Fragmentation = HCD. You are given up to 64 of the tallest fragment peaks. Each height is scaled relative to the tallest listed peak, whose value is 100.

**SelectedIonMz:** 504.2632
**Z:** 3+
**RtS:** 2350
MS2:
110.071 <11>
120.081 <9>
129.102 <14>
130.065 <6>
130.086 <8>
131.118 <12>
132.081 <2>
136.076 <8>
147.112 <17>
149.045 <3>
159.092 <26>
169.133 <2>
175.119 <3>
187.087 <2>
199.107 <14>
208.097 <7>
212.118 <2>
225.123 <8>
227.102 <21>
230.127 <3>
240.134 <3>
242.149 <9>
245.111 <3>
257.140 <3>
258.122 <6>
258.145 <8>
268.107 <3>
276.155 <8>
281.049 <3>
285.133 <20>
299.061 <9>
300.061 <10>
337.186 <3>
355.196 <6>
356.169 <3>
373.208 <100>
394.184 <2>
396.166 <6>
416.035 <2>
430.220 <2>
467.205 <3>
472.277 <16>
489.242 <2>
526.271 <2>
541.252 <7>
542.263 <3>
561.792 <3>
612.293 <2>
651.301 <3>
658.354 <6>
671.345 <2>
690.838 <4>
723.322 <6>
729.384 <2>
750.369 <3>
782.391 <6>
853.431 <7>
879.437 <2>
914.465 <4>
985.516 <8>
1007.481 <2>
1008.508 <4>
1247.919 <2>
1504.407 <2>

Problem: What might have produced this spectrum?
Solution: LQFHAGQAWVPEK - 99%

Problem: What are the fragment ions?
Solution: y1+ at 147.112, y2+ at 276.155, y3+ at 373.208, y4+ at 472.277, y5+ at 658.354, y6+ at 729.384, y8+ at 914.465, y9+ at 985.516, y10++ at 561.792, b2+ at 242.149, b4+ at 526.271, b7+ at 782.391, b8+ at 853.431, y1-H2O+ at 129.102, y1-NH3+ at 130.086, y2-H2O+ at 258.145, y3-H2O+ at 355.196, y12-NH3++ at 690.838, b2-NH3+ at 225.123, PE-CO internal at 199.107, PE internal at 227.102, AW-CO internal at 230.127, FH-CO internal at 257.140, AW internal at 258.122, FH internal at 285.133, FHA internal at 356.169, HAGQ internal at 394.184, immonium H at 110.071, immonium F at 120.081, immonium W at 159.092

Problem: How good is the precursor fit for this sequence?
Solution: The calculated m/z is 504.2649, so the error is -3.4 ppm.

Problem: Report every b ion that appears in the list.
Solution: b2, b4, b7 and b8.